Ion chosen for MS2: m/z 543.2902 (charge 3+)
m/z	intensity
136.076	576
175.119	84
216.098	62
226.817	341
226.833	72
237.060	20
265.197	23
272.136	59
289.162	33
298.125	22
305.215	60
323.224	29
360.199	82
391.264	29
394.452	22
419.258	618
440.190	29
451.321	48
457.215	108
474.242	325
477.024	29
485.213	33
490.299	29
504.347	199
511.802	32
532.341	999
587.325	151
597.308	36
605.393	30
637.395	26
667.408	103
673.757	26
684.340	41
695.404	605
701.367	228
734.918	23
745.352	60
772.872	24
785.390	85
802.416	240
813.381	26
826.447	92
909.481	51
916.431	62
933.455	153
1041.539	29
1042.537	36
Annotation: 175.119 = y1 +R, 289.162 = y2 +N, 360.199 = y3 +A, 474.242 = y4 +N, 587.325 = y5 +I, 701.367 = y6 +N, 802.416 = y7 +T, 933.455 = y8 +M, 419.258 = b1 +[+304.2071]-N, 532.341 = b2 +L, 695.404 = b3 +Y, 826.447 = b4 +M, 1041.539 = b6 +TN, 272.136 = y2-NH3, 457.215 = y4-NH3, 684.340 = y6-NH3, 785.390 = y7-NH3, 916.431 = y8-NH3, 909.481 = b5-H2O, 391.264 = a1, 504.347 = a2, 667.408 = a3, 216.098 = TN internal, 136.076 = imm. Y, 305.215 = intact tag, 1042.537 = b6 13C
ID: [+304.2071]-NLYMTNINANR (secure)
Mods: a TMTpro tag on the N-terminus
Chemical formula: C63[13C]7H115N19[15N]2O21S
Monoisotopic mass: 1626.8473 Da
Explained intensity: 84%
Backbone bonds with an ion: 10 of 10
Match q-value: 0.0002
Measured neutral mass: 1626.849 Da
Order taken from the database: none

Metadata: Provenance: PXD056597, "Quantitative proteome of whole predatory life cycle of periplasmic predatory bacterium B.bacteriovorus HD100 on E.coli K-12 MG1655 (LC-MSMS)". The sample is from Bdellovibrio bacteriovorus HD100. Sample conditions: strain: HD100 and K-12 MG1655; material: cell pellet; genotype: wild type; medium: Ca/HEPES buffer. Proteins were subjected to digestion with trypsin. Spectrometer: Orbitrap Fusion Lumos.